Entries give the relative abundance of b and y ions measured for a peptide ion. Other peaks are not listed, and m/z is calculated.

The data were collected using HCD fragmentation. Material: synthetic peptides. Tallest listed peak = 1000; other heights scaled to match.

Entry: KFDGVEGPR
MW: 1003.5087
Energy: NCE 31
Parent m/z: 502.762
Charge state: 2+
|mz|height|label|
|:---|:---|:---|
|175.119|170|y1|
|272.172|32|y2|
|276.171|127|b2|
|279.156|5|y5^2+|
|329.193|329|y3|
|391.198|71|b3|
|438.714|9|y8^2+|
|448.219|11|b4|
|458.236|186|y4|
|547.287|26|b5|
|557.304|29|y5|
|614.326|500|y6|
|676.330|38|b6|
|729.353|882|y7|
|733.352|28|b7|
|876.421|1000|y8|
//

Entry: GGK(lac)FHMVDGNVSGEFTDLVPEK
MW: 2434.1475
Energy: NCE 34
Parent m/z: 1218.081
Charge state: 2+
|mz|height|label|
|:---|:---|:---|
|147.113|202|y1|
|276.155|127|y2|
|315.166|92|b3|
|373.208|1000|y3|
|472.277|88|y4|
|599.294|137|b5|
|730.334|171|b6|
|829.403|119|b7|
|944.429|119|b8|
|1001.451|54|b9|
|1115.494|81|b10|
|1214.562|141|b11|
|1301.594|84|b12|
|1487.658|77|b14|
//

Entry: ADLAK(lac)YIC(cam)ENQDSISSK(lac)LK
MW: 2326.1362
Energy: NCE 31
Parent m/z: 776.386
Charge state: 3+
|mz|height|label|
|:---|:---|:---|
|147.113|319|y1|
|260.197|171|y2|
|300.155|488|b3|
|371.193|259|b4|
|460.313|122|y3|
|547.345|220|y4|
|571.309|363|b5|
|596.314|168|y10^2+|
|634.377|1000|y5|
|689.819|55|b11^2+|
|734.372|275|b6|
|747.461|354|y6|
|847.456|206|b7|
|878.925|5|y14^2+|
|890.907|183|b15^2+|
|1077.579|55|y9|
|1191.622|42|y10|
|1320.664|53|y11|
|1378.631|14|b11|
|1493.658|18|b12|
//

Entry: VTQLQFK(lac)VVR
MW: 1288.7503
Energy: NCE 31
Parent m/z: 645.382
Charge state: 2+
|mz|height|label|
|:---|:---|:---|
|175.119|613|y1|
|201.123|256|b2|
|274.187|170|y2|
|329.182|319|b3|
|360.724|10|y5^2+|
|373.256|281|y3|
|424.753|9|y6^2+|
|442.266|150|b4|
|459.258|12|b7^2+|
|481.295|44|y7^2+|
|545.324|39|y8^2+|
|558.327|11|b9^2+|
|570.325|50|b5|
|573.372|416|y4|
|595.848|63|y9^2+|
|717.393|37|b6|
|720.440|660|y5|
|848.499|1000|y6|
|961.583|909|y7|
|1089.641|323|y8|
|1190.689|77|y9|
//

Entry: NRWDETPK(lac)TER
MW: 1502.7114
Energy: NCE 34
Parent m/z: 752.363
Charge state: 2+
|mz|height|label|
|:---|:---|:---|
|175.119|967|y1|
|271.151|307|b2|
|304.162|101|y2|
|405.209|109|y3|
|572.258|1000|b4|
|701.300|304|b5|
|702.378|466|y5|
|802.348|341|b6|
|803.426|494|y6|
|932.468|853|y7|
|1047.495|441|y8|
|1099.517|269|b8|
|1200.564|123|b9|
|1233.575|821|y9|
|1329.607|309|b10|
//

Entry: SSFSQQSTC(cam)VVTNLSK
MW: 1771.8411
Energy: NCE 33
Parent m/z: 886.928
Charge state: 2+
|mz|height|label|
|:---|:---|:---|
|147.113|937|y1|
|175.071|267|b2|
|234.145|905|y2|
|322.140|308|b3|
|347.229|322|y3|
|461.272|416|y4|
|562.320|1000|y5|
|661.388|605|y6|
|920.487|378|y8|
|1021.535|290|y9|
|1108.567|684|y10|
//

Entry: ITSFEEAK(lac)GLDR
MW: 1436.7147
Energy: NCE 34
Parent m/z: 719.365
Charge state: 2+
|mz|height|label|
|:---|:---|:---|
|175.119|602|y1|
|215.139|299|b2|
|290.146|55|y2|
|302.171|57|b3|
|366.206|37|y6^2+|
|403.230|63|y3|
|449.239|37|b4|
|460.251|604|y4|
|578.282|85|b5|
|660.367|371|y5|
|731.405|561|y6|
|860.447|657|y7|
|989.490|784|y8|
|1136.558|459|y9|
|1223.590|1000|y10|
|1324.638|373|y11|
//

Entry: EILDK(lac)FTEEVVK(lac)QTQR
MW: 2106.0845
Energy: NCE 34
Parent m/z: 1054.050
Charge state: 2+
|mz|height|label|
|:---|:---|:---|
|175.119|1000|y1|
|243.134|378|b2|
|303.178|154|y2|
|356.218|62|b3|
|404.225|297|y3|
|532.284|378|y4|
|671.361|72|b5|
|732.400|670|y5|
|831.468|390|y6|
|930.537|267|y7|
|1059.579|325|y8|
|1188.622|359|y9|
|1289.670|653|y10|
|1436.738|510|y11|
//